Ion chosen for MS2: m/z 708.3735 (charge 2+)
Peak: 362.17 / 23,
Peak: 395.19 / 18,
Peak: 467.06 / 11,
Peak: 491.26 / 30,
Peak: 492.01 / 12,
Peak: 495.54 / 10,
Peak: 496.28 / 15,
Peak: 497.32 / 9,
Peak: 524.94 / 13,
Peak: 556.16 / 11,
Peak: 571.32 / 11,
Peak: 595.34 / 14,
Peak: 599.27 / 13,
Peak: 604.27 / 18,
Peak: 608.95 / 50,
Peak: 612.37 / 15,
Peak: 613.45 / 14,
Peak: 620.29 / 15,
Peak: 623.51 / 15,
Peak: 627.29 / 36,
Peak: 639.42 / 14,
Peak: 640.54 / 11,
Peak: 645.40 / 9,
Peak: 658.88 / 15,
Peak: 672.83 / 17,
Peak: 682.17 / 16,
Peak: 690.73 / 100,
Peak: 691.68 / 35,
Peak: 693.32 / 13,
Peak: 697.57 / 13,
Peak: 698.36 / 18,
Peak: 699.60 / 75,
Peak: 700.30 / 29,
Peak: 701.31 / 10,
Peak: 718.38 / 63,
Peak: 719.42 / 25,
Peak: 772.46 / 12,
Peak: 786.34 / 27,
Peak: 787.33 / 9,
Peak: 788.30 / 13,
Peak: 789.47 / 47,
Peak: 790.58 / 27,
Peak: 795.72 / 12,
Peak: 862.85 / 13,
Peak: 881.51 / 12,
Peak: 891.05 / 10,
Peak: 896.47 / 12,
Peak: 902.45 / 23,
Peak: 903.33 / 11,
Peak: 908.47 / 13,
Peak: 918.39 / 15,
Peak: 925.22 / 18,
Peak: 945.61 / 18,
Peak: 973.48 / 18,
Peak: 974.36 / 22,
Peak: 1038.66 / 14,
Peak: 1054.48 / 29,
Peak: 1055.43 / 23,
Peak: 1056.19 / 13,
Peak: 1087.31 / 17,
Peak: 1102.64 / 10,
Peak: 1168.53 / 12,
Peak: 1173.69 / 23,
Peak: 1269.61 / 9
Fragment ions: 362.17: y3, 395.19: y7²⁺, 491.26: y4, 496.28: b5-H2O, 604.27: y5, 627.29: b6, 698.36: b7, 699.60: p-H2O²⁺, 718.38: y6, 719.42: y6+i, 789.47: y7, 790.58: y7+i, 902.45: y8, 903.33: y8+i, 908.47: b9-NH3, 973.48: y9, 1054.48: b10, 1055.43: b10+i, 1102.64: y10, 1173.69: y11, 1269.61: b12
Candidates, best first:
#1 ELAEALANLESQK: 99%
Modified residues: none | Chemical formula: C60H102N16O23 | Monoisotopic mass: 1414.7304 Da | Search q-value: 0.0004 | Protein match: ATP synthase subunit b', chloroplastic (KP509_17G082700, A0A8T2SXZ4) | Protein's organism: Ceratopteris richardii | Neutral mass: 1414.732 Da

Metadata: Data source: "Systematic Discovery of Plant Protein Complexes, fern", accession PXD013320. The sample was sourced from Ceratopteris richardii. Recorded for this sample: run type: fraction series; material: frond extract; extract: native extract, size exclusion chromatography. Peptides were produced with trypsin as the protease. Measurements were performed with Orbitrap Fusion as the instrument. Expect fragment mass errors of up to 0.5 m/z.